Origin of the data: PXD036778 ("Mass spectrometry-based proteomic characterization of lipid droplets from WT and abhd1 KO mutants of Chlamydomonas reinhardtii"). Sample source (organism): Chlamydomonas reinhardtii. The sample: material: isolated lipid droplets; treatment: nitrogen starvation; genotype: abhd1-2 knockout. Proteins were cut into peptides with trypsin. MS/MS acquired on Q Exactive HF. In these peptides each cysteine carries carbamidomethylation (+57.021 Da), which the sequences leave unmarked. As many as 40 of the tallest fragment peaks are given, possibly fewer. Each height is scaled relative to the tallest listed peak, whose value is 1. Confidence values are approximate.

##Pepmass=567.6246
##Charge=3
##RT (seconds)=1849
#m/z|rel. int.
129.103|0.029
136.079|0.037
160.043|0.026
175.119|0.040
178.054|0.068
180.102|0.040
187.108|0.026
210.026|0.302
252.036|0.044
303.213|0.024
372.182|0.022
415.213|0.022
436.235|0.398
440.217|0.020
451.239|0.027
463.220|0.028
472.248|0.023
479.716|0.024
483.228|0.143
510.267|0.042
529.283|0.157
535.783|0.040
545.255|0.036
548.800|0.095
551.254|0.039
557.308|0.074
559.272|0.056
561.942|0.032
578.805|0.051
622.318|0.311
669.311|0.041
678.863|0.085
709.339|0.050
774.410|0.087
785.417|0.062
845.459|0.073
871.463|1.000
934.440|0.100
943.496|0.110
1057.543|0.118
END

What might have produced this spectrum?
1) AGSELSVNASANAPEKR (prob. 99%)

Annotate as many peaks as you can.
175.12 (y_1), 303.21 (y_2), 440.22 (b_5-18), 472.25 (y_9^2+), 529.28 (y_10^2+), 545.26 (b_6), 561.94 (precursor-17^3+), 578.81 (y_11^2+), 622.32 (y_12^2+), 678.86 (y_13^2+), 785.42 (y_7), 943.50 (y_9), 1057.54 (y_10)

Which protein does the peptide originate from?
Protein kinase domain-containing protein (CHLRE_10g436100v5, A0A2K3DA80), residues 738 to 754.

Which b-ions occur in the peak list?
b6.

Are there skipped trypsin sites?
Cleavage did not occur after K16; the total is 1.